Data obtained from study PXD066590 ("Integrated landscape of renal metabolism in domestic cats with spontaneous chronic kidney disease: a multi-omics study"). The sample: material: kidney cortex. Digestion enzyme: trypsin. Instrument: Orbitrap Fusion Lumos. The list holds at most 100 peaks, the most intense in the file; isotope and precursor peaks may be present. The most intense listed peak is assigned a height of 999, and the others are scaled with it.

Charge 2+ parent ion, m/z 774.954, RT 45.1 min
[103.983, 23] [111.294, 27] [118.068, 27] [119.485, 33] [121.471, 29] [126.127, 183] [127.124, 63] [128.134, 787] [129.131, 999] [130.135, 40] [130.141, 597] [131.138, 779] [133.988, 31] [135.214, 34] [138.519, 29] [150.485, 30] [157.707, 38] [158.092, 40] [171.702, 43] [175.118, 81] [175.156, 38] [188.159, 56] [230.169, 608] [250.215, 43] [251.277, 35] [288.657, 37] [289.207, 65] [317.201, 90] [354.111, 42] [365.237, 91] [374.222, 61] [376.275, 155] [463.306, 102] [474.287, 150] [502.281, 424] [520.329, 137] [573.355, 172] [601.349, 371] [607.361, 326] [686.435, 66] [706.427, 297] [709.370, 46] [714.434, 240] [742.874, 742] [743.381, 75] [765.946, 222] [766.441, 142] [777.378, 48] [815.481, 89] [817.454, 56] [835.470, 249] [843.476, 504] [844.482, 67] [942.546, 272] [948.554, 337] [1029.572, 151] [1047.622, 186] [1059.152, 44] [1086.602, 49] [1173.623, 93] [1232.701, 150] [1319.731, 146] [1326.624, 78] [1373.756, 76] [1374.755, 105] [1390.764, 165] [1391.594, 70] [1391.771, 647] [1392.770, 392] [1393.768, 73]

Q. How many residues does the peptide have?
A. 11 residues long.

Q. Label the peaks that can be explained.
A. 376.275: y(1)+ +K(tmt), 463.306: y(2)+ +S, 520.329: y(3)+ +G, 607.361: y(4)+ +S, 706.427: y(5)+ +V, 835.470: y(6)+ +E, 948.554: y(7)+ +L, 1047.622: y(8)+ +V, 1232.701: y(10)+ +GQ, 317.201: b(1)+ +(tmt)-S, 374.222: b(2)+ +G, 502.281: b(3)+ +Q, 601.349: b(4)+ +V, 714.434: b(5)+ +L, 843.476: b(6)+ +E, 942.546: b(7)+ +V, 1029.572: b(8)+ +S, 1086.602: b(9)+ +G, 1173.623: b(10)+ +S, 817.454: y(6)-H2O+, 289.207: a(1)+, 474.287: a(3)+, 573.355: a(4)+, 686.435: a(5)+, 815.481: a(6)+, 765.946: precursor-H2O++, 230.169: intact tag, 126.127: reporter, 127.124: reporter, 128.134: reporter, 129.131: reporter, 130.135: reporter, 130.141: reporter, 131.138: reporter, 766.441: precursor-H2O++ 13C, 844.482: b(6)+ 13C

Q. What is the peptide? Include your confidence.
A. (tmt)-SGQVLEVSGSK(tmt)
Confidence in the match: secure